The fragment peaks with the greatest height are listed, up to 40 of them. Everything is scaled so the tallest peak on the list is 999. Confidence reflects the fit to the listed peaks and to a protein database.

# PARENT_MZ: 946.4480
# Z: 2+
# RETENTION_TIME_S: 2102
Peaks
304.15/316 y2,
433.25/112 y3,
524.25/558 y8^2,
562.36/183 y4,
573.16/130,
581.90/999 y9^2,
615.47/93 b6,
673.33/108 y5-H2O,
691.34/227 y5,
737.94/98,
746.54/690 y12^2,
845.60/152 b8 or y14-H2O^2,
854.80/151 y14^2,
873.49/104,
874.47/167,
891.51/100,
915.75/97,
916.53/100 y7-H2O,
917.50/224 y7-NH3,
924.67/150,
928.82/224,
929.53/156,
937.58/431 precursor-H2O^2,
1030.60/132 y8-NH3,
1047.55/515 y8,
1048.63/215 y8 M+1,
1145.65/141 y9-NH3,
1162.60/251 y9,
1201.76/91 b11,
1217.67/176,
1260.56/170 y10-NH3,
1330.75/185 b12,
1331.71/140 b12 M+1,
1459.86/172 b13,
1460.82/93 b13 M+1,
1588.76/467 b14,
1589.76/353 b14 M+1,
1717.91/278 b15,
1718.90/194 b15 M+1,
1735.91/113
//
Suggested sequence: ALSETIDDISREEEER 99%
Modifications: none | Formula: C76H126N22O34 | Calculated monoisotopic mass: 1890.8807 Da | Precursor mass error: +0.4 ppm | Bonds covered: 10 of 15 | Source protein: Uncharacterized protein (Tb09.211.3000, Q38DK6) | Position in protein: 256-271

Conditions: Material from Trypanosoma brucei brucei TREU927 was analysed. Conditions of this sample: strain: TREU927; material: affinity-purified mitoribosomal small subunit assembly intermediate. Protein digestion was performed with trypsin. MS used: LTQ Orbitrap Elite. MS2 resolution: low (0.5 m/z tolerance).